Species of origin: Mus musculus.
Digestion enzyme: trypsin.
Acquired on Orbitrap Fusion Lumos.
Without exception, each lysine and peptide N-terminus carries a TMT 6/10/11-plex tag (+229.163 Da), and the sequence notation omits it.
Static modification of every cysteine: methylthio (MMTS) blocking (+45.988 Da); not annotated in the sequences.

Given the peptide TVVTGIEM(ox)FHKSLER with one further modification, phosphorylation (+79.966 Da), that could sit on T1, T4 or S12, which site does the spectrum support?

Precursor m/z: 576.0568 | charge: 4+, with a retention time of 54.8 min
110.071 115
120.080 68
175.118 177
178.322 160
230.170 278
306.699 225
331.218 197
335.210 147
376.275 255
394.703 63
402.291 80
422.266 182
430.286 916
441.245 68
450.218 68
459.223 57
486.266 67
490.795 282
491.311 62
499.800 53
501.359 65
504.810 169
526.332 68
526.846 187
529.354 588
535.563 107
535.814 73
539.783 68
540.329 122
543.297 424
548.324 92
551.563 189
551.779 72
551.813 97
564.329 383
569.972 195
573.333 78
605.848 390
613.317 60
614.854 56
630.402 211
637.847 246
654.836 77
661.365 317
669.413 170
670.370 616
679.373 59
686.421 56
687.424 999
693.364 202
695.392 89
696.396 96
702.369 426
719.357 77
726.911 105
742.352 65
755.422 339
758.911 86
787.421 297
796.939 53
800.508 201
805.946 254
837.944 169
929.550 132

With the modification on S12 there is a fit to b4 at 630.402, b5 at 687.424 and b6 at 800.508; with it on T4 there is not. Take b2 at 430.286, b3 at 529.354 and b5 at 687.424: this evidence fits S12 and not T1. The peptide is TVVTGIEM(ox)FHKS(ph)LER, with the modification on S12.

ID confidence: 99%
Peak labels:
m/z 110.071: imm H
m/z 120.080: imm F
m/z 175.118: y1
m/z 230.170: cleaved tag
m/z 331.218: b1
m/z 402.291: a2
m/z 422.266: y5-H3PO4 2+
m/z 430.286: b2
m/z 486.266: y4-H3PO4
m/z 490.795: y6-H3PO4 2+
m/z 501.359: a3
m/z 529.354: b3
m/z 539.783: y6 2+
m/z 551.563: prec-H3PO4 4+
m/z 551.813: prec-H3PO4 4+ isotope
m/z 564.329: y7-H3PO4 2+
m/z 573.333: b11 3+
m/z 613.317: y7 2+
m/z 630.402: b4
m/z 637.847: y8-H3PO4 2+
m/z 669.413: b5-H2O
m/z 687.424: b5
m/z 702.369: y9-H3PO4 2+
m/z 742.352: y9-H2O 2+
m/z 758.911: y10-H3PO4 2+
m/z 787.421: y11-H3PO4 2+
m/z 800.508: b6
m/z 837.944: y12-H3PO4 2+
m/z 929.550: b7